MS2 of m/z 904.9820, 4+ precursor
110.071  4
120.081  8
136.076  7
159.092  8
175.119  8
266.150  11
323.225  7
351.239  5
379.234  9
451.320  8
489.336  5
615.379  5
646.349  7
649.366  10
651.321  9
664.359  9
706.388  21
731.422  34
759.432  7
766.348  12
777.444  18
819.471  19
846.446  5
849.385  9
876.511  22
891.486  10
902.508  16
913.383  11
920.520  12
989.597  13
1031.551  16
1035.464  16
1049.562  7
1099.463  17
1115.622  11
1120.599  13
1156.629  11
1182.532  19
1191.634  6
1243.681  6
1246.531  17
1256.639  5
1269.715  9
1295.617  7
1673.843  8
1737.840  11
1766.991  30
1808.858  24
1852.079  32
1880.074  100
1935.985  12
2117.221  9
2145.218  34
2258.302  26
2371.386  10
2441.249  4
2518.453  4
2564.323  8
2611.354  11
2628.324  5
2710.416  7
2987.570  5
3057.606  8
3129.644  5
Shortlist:
  (tmtpro)-SGQSLVLPC(cam)RPPIGLPPAIIFWM(ox)DNSFQR: 99%
Mods: a TMTpro tag on the N-terminus, carbamidomethylation on C9 and oxidation on M23 | Formula: C159[13C]7H259N41[15N]2O43S2 | Calculated monoisotopic mass: 3615.9019 Da | Bond coverage: 14 of 28 | Neutral mass: 3615.899 Da
Assignments: 175.119 y1, 651.321 y5, 766.348 y6, 913.383 y7, 1099.463 y8, 1246.531 y9, 1737.840 y14, 2628.324 y22, 664.359 b4, 777.444 b5, 876.511 b6, 989.597 b7, 1766.991 b14, 1880.074 b15, 2145.218 b18, 2258.302 b19, 2371.386 b20, 2518.453 b21, 849.385 y7-CH4SO, 1035.464 y8-CH4SO, 1182.532 y9-CH4SO, 1295.617 y10-CH4SO, 1673.843 y14-CH4SO, 2564.323 y22-CH4SO, 646.349 b4-H2O, 759.432 b5-H2O, 1852.079 a15, 2117.221 a18, 266.150 internal-PPA, 379.234 internal-LPPA, 120.081 F immonium, 159.092 W immonium

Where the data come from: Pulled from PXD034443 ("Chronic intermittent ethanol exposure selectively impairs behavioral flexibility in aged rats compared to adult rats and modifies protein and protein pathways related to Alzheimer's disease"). The sample material stems from Rattus norvegicus. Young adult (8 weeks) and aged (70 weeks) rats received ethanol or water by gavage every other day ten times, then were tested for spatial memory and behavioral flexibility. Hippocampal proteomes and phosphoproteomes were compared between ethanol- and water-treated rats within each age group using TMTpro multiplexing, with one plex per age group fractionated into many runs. The sample: material: hippocampus; time: young adult (8 weeks old at start); tmt mix: ethanol gavage and water gavage rats; fraction: 21. Digestion: trypsin. The peptides were measured on Q Exactive HF.